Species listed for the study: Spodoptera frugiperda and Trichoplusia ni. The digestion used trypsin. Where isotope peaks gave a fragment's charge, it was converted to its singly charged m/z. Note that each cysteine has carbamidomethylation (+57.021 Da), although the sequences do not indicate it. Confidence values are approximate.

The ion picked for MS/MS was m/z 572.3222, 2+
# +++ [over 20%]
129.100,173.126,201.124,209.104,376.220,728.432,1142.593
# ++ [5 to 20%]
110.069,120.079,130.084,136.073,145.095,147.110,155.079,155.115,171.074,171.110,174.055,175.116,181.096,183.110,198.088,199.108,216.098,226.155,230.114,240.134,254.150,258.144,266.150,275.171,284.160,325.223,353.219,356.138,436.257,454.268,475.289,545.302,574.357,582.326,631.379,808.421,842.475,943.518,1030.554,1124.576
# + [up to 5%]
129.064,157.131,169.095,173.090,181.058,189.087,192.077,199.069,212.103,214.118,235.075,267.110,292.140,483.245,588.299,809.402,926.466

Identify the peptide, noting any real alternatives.
ISTNPGVVTQK
Match probability: 99%

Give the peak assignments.
y2 275.17 | y3 376.22 | y4 475.29 | y5 574.36 | y6 631.38 | y7 728.43 | y8 842.48 | y9 943.52 | y10 1030.55 | b2 201.12 | y1-NH3 130.08 | y2-NH3 258.14 | b2-H2O 183.11 | b3-H2O 284.16 | a2 173.13 | internal ST 189.09 | internal TN-H2O 198.09 | internal NP 212.10 | internal TN 216.10 | internal TQ 230.11 | internal PGV 254.15 | internal PGVV 353.22 | internal PGVVT 454.27 | internal PGVVTQ 582.33

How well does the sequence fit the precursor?
Computed m/z 572.3220, giving +0.3 ppm error.

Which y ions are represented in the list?
y2, y3, y4, y5, y6, y7, y8, y9 and y10.

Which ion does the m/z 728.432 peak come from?
m/z 728.432 represents y7, namely the last 7 residues (PGVVTQK), charge 1+.